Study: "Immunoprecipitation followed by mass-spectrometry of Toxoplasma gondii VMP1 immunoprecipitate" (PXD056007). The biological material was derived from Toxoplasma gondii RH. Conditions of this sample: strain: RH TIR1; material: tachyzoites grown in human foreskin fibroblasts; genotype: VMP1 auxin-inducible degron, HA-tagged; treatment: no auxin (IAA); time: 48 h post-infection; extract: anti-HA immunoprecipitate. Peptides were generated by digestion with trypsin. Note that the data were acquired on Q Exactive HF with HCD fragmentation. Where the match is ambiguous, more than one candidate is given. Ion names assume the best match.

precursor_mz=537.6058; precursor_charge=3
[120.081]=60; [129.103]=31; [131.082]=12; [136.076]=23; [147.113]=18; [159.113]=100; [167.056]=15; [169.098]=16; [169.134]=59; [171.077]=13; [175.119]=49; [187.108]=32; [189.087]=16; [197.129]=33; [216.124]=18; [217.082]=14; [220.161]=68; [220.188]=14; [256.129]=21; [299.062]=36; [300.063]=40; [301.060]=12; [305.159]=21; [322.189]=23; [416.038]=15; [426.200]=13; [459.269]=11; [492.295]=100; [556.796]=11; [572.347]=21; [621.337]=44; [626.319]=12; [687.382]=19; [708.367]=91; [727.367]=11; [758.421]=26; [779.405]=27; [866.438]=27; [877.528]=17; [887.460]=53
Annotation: 175.12 -> y1, 322.19 -> y2, 492.30 -> y4, 621.34 -> y5, 708.37 -> y6, 779.41 -> y7, 866.44 -> y8, 197.13 -> b2, 305.16 -> y2-NH3, 626.32 -> b7-H2O, 727.37 -> b8-H2O, 169.13 -> a2, 169.10 -> int(PA), 171.08 -> int(ST-H2O), 189.09 -> int(ST), 217.08 -> int(SE), 256.13 -> int(PAS), 120.08 -> imm(F)
First choice: VPASSTTTSASEGIFR
Est. probability: 0.99
PTMs: none
Formula: C68H111N19O26
Error: +0.5 ppm
Bond coverage: 8 of 15
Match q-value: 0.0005
Observed mass: 1609.796 Da